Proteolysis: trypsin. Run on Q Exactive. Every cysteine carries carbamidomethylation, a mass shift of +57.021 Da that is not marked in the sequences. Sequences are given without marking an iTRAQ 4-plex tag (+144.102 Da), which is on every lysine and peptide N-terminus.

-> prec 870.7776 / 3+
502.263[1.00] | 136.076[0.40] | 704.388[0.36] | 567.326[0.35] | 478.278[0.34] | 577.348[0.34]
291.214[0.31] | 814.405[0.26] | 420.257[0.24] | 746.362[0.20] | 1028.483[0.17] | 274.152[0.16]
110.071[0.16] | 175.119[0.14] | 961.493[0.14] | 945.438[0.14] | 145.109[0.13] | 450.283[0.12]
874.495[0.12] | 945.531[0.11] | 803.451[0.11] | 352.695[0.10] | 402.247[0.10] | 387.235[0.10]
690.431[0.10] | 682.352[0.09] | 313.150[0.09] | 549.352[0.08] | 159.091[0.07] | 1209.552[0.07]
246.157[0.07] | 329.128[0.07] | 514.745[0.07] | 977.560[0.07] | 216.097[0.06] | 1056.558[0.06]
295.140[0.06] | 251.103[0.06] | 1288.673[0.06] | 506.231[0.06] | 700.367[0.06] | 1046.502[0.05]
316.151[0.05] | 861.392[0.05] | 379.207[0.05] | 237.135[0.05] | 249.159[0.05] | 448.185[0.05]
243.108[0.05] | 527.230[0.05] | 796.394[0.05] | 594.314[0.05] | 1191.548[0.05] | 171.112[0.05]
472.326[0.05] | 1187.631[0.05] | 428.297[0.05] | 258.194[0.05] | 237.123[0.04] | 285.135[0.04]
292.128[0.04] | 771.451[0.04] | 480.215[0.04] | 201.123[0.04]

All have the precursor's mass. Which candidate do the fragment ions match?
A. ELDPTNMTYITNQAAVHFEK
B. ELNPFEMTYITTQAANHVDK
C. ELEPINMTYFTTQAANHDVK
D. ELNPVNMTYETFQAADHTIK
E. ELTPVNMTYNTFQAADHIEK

A

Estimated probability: 0.99
Peaks accounted for:
* 110.07 = H immonium
* 136.08 = Y immonium
* 145.11 = whole tag
* 171.11 = int AV
* 216.10 = int TN
* 237.14 = int VH
* 243.11 = int NQ
* 246.16 = a1
* 274.15 = b1
* 285.14 = int HF
* 291.21 = y1
* 295.14 = int PTN-H2O
* 313.15 = int PTN
* 352.70 = y4++
* 379.21 = int AAVH
* 387.24 = b2
* 402.25 = y2-H2O
* 420.26 = y2
* 448.19 = int TNMT
* 502.26 = b3
* 567.33 = y3
* 594.31 = y9++
* 682.35 = b5-H2O
* 700.37 = b5
* 704.39 = y4
* 796.39 = b6-H2O
* 803.45 = y5
* 814.41 = b6
* 874.50 = y6
* 945.44 = b7
* 945.53 = y7
* 1028.48 = b8-H2O
* 1046.50 = b8
* 1056.56 = y8-NH3
* 1187.63 = y9
* 1191.55 = b9-H2O
* 1209.55 = b9
* 1288.67 = y10